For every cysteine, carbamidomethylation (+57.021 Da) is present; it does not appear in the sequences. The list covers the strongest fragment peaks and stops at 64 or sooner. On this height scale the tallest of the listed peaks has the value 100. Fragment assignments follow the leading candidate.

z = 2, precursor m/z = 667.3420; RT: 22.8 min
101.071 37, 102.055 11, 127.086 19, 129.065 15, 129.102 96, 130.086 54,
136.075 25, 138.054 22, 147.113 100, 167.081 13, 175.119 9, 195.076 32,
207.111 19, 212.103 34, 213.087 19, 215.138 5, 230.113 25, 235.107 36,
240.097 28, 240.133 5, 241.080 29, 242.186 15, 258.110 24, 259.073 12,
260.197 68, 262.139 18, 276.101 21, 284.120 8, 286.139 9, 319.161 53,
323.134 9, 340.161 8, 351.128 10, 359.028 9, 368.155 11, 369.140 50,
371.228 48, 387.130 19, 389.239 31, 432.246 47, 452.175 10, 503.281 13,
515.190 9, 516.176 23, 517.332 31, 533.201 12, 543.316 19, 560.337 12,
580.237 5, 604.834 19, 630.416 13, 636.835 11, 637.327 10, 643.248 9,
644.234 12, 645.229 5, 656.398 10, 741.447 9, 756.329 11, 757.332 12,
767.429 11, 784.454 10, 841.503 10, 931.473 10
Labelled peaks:
101.071  a1
102.055  Imm-E
129.102  y1-H2O
130.086  y1-NH3
147.113  y1
230.113  a2
240.097  b2-H2O
241.080  b2-NH3
242.186  y2-H2O
258.110  b2
260.197  y2
276.101  QM[Oxidation] internal
368.155  b3-H2O
369.140  b3-NH3
371.228  y3-H2O
389.239  y3
515.190  b4-H2O
516.176  b4-NH3
533.201  b4
543.316  y4-NH3
560.337  y4
643.248  b5-H2O
644.234  b5-NH3
656.398  y5-NH3
756.329  b6-H2O
784.454  y6-NH3
Call: QEQM[Oxidation]QLK[Carbamyl]ELK
Probability correct: 0.90
Mods: oxidation on M4 and carbamylation on K7 | Precursor mass error: -1.0 ppm | Intensity explained: 55% | Bonds covered: 6 of 9 | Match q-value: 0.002 | Order not shown by the fragments: Q1-E2, Q3-M4, Q5-L6

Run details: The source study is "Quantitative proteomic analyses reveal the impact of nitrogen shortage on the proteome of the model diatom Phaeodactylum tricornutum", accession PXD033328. Species sampled: Phaeodactylum tricornutum. The study provides a reference proteome of the model diatom Phaeodactylum tricornutum under nitrogen shortage. Cells were grown for 7 days in triplicate flasks in nitrogen-rich (10N10P) or nitrate-free (00N10P) artificial seawater medium, and proteomes were compared by label-free quantitative proteomics. The sample: strain: Pt1 CCMP2561; material: cells; time: 7 days. Digestion: trypsin. The spectra come from Q Exactive HF, and fragmentation was by HCD.